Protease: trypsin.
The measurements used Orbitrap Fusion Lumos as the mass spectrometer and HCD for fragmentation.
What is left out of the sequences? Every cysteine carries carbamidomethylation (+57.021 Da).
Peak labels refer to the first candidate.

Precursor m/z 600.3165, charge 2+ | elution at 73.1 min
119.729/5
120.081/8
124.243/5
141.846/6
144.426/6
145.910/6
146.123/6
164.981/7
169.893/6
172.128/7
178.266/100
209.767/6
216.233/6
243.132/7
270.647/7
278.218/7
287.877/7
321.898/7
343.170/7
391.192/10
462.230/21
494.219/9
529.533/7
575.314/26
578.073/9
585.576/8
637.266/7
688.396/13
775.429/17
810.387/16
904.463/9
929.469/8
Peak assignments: 391.192 (y3); 462.230 (y4); 575.314 (y5); 688.396 (y6); 775.429 (y7); 904.463 (y8); 494.219 (b5-H2O)
First choice: [Gln->pyro-Glu]-QALESILASER
Estimated confidence: firm
Formula: C51H86N14O19
Explained intensity: 28%
Bond coverage: 6 of 10
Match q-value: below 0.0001